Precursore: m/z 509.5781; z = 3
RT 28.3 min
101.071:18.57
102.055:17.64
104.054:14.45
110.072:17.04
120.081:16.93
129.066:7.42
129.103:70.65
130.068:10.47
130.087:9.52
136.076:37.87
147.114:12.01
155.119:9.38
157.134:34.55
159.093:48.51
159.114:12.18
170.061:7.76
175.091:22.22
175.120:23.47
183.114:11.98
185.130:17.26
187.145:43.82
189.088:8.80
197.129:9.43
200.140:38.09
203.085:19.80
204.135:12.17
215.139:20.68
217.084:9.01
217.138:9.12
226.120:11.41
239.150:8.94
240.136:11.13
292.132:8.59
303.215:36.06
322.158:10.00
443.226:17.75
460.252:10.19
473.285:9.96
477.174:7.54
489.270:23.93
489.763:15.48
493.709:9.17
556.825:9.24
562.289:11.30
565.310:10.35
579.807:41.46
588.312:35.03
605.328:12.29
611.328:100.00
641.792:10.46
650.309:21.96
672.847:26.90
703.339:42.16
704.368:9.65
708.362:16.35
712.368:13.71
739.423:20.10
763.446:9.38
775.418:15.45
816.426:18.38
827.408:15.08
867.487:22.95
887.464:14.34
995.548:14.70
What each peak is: Imm-F at 120.081 | y1 at 175.120 | a2 at 200.140 | y2 at 303.215 | y4 at 565.310 | y10-17(2+) at 641.792 | y10(2+) at 650.309 | y6 at 827.408
Sequences that fit:
- NLNDDKDFFDKR [very likely, 90%]
Modifications: none; Error: -2.4 ppm; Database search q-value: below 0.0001; Protein's organism: Saccharomyces cerevisiae

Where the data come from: Origin (species): Saccharomyces cerevisiae. The study screens AMPylated (and phosphorylated) proteins in yeast mitochondria from wild-type cells and cells lacking the SelO-family AMPylase Fmp40. Percoll-purified mitochondria from both strains were analysed label-free, alongside Trx3-myc pull-downs from both backgrounds. A role for Atp16 serine 29 modification in ATP synthase coupling was then tested with point mutants. Sample details: material: mitochondria; method: Orbitrap Exploris 480, DDA positive mode. Cleaved with trypsin.